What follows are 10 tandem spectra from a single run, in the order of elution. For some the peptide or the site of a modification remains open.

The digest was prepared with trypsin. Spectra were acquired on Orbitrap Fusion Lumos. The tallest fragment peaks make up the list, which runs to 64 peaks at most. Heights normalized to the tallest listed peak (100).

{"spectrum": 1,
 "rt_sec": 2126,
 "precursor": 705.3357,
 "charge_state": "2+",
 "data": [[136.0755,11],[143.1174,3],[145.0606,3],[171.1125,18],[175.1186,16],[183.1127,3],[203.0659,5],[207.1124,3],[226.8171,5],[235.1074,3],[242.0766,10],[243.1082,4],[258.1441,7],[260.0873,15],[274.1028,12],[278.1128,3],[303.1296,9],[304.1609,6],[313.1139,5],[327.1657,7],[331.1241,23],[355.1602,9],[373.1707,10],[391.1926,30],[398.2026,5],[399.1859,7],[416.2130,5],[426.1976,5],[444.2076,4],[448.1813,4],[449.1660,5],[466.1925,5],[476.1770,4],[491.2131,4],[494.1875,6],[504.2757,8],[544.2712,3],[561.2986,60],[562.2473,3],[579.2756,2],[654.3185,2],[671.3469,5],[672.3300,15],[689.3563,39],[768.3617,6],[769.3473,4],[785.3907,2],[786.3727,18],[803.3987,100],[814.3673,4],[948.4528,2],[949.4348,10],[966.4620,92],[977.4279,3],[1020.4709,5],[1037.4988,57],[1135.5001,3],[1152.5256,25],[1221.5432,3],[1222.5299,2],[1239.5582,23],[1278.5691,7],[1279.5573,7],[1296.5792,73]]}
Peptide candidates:
1) [+304.2071]-HDM[+15.9949]DSLSER: tentative, 50%
Peak labels:
175.1186	y1
304.1609	y2
391.1926	y3
504.2757	y4

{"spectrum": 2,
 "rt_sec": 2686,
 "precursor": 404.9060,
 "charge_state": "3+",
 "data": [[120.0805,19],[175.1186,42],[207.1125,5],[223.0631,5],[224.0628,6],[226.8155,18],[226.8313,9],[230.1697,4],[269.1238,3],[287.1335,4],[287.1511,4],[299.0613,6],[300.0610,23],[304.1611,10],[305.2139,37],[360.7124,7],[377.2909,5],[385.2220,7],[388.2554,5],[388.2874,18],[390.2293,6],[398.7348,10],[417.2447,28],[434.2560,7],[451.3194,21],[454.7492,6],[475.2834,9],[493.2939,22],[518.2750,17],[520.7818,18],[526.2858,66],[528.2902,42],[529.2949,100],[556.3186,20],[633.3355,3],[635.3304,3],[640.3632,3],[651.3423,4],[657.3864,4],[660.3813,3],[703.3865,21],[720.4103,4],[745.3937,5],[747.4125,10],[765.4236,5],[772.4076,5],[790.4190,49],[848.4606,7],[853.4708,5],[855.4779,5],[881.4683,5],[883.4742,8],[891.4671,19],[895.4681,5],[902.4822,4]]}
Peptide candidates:
1) [+304.2071]-TSFRLER: fairly confident, 85%
Precursor error: +1.2 ppm
Explained intensity: 36%
Residues the ladder does not order: T1-S2
Peak labels:
120.0805	imm(F)
175.1186	y1
287.1335	y2-NH3
304.1611	y2
305.2139	cleaved tag
360.7124	y5^2
398.7348	b4^2
417.2447	y3
475.2834	b2-H2O
493.2939	b2
556.3186	y4-NH3
640.3632	b3
703.3865	y5-NH3
720.4103	y5
790.4190	y6-NH3

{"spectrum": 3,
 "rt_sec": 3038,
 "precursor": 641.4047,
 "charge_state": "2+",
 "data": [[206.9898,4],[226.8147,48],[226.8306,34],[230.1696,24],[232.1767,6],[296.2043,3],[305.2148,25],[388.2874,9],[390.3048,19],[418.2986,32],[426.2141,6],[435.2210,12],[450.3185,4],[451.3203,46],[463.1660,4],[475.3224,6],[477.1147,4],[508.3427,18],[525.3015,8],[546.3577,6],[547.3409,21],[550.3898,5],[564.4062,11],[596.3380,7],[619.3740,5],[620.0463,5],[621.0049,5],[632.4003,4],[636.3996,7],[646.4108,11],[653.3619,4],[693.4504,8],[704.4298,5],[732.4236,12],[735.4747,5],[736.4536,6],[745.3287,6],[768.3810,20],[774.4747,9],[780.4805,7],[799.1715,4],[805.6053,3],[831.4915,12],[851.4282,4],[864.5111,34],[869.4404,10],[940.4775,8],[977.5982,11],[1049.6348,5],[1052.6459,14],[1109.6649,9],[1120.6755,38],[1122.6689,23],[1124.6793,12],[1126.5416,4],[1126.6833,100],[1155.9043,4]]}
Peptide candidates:
1) [+304.2071]-IGAGEVK[+304.2071]: doubtful, 35%
Peak labels:
305.2148	cleaved tag
390.3048	a1
418.2986	b1
451.3203	y1
475.3224	b2
546.3577	b3
550.3898	y2
632.4003	prec-H2O^2
704.4298	a5
732.4236	b5
736.4536	y4
831.4915	b6
864.5111	y6

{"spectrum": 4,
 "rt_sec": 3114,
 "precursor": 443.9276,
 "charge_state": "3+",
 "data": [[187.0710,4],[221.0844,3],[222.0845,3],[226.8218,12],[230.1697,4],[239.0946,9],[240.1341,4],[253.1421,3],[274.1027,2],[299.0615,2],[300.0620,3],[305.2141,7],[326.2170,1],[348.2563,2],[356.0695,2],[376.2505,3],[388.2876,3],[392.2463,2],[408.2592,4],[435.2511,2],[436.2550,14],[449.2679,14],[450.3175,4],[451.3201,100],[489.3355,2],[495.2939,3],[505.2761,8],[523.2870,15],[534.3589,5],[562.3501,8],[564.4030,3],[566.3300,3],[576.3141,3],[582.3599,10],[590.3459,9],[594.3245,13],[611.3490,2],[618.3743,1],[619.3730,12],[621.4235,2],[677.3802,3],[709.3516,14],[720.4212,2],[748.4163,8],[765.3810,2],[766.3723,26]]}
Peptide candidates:
1) [+304.2071]-MSADGIK[+304.2071]: fairly confident, 90%
Precursor error: -0.7 ppm
Explained intensity: 62%
Residues the ladder does not order: none
Peak labels:
187.0710	int(AD)
274.1027	int(SAD)
305.2141	cleaved tag
408.2592	a1
436.2550	b1
451.3201	y1
495.2939	a2
505.2761	b2-H2O
523.2870	b2
564.4030	y2
566.3300	a3
576.3141	b3-H2O
594.3245	b3
621.4235	y3
709.3516	b4
766.3723	b5

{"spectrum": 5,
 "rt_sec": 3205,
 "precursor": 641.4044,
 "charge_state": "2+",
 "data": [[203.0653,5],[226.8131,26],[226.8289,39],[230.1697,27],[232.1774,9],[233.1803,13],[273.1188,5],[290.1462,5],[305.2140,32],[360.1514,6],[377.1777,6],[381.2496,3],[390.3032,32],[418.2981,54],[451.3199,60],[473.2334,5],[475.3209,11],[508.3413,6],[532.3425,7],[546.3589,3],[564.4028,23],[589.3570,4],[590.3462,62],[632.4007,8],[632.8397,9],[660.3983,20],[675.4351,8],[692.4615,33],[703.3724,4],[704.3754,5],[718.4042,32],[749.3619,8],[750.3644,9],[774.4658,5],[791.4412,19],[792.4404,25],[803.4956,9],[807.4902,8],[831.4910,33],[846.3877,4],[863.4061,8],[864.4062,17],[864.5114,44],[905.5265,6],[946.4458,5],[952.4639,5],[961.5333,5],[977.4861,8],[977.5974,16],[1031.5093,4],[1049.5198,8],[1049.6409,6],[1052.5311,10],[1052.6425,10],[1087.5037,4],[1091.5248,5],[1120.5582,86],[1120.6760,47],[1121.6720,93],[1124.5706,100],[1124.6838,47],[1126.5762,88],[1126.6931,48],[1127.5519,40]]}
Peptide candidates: unknown

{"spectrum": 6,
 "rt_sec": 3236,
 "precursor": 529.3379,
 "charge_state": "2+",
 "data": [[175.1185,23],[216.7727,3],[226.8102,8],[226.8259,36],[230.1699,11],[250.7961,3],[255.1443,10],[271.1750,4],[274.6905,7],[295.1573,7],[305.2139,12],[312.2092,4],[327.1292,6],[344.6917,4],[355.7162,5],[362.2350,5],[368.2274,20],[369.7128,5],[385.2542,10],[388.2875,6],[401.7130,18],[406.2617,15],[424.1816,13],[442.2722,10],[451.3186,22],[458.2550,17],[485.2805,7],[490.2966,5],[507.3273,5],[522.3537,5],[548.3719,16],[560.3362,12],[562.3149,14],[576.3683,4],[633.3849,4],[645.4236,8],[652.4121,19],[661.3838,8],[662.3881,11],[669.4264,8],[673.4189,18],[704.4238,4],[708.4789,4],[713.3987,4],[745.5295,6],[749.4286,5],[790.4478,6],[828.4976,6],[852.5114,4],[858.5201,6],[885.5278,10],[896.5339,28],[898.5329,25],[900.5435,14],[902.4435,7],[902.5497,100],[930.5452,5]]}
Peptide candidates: no peptide assigned

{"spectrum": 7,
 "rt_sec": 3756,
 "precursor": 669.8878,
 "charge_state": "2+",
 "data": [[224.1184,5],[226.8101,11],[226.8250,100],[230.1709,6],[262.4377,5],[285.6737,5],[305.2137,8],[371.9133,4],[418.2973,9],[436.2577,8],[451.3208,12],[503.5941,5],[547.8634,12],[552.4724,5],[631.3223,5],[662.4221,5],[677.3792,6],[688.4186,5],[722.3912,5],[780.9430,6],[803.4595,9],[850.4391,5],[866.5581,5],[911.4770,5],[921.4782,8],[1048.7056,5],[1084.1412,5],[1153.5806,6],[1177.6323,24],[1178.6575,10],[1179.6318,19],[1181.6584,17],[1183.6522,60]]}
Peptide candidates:
1) [+304.2071]-LAQGEFLTR: leaning, 80%
Peak labels:
305.2137	cleaved tag
418.2973	b1
722.3912	y6
803.4595	b5
850.4391	y7
921.4782	y8

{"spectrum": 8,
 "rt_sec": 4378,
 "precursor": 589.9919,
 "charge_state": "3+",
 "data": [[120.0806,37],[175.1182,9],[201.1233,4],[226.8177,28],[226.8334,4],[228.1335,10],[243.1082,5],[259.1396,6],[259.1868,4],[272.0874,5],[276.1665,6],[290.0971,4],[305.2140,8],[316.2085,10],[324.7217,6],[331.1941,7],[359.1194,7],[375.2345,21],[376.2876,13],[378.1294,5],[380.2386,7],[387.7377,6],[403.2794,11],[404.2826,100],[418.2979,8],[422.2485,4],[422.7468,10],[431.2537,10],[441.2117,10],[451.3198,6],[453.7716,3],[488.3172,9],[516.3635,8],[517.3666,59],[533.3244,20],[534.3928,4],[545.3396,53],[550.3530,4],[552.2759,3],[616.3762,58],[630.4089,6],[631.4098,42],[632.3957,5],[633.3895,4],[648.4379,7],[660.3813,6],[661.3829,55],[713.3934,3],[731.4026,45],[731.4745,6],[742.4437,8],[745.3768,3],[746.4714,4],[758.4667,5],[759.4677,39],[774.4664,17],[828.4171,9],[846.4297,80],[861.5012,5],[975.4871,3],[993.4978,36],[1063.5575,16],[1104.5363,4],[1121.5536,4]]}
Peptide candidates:
1) [+304.2071]-VQEIRGYDQVTR: tentative, 45%
Peak labels:
175.1182	y1
259.1396	y2-NH3
276.1665	y2
305.2140	cleaved tag
375.2345	y3
376.2876	a1
404.2826	b1
633.3895	a3
661.3829	b3
746.4714	a4
774.4664	b4

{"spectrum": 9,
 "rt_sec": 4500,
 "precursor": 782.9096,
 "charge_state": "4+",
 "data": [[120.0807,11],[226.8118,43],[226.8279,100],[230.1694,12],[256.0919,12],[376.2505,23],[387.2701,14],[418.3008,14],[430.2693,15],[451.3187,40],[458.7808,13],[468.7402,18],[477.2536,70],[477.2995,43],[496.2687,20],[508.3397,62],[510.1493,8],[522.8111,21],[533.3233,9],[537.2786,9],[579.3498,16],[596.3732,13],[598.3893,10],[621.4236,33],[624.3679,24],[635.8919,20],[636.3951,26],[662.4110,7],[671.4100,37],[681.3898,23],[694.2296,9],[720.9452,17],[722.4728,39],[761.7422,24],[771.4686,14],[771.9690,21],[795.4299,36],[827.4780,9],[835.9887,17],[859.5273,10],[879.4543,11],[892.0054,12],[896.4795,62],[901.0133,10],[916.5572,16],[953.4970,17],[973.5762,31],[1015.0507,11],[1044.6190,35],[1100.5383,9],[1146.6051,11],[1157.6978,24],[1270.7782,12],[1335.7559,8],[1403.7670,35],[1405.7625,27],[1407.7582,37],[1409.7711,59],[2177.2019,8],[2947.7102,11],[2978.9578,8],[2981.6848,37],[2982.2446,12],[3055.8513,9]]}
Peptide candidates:
1) [+304.2071]-ATFGNMGMNDEETVALIGGGHTLGK[+304.2071]: fairly confident, 90%
Precursor error: +5.3 ppm
Explained intensity: 29%
Residues the ladder does not order: M6-G18
Peak labels:
120.0807	imm(F)
376.2505	b1
430.2693	y5^2
451.3187	y1
458.7808	y6^2
477.2995	b2
508.3397	y2
596.3732	a3
621.4236	y3
624.3679	b3
681.3898	b4
722.4728	y4
795.4299	b5
859.5273	y5
916.5572	y6
973.5762	y7

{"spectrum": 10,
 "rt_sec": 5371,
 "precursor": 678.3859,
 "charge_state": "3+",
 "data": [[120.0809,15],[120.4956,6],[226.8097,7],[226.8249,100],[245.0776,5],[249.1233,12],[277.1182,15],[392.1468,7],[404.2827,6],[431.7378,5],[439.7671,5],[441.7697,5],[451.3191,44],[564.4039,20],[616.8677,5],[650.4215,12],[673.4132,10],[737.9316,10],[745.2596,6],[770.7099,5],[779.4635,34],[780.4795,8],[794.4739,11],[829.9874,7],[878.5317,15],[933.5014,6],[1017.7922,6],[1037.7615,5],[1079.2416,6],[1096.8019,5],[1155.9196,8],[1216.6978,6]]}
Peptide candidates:
1) [+304.2071]-VFVEVFDEEALK[+304.2071]: fairly confident, 95%
Precursor error: -0.9 ppm
Explained intensity: 37%
Residues the ladder does not order: F2-V3, F6-A10
Peak labels:
120.0809	imm(F)
392.1468	int(FDE)
404.2827	b1
451.3191	y1
564.4039	y2
650.4215	b3
779.4635	b4
878.5317	b5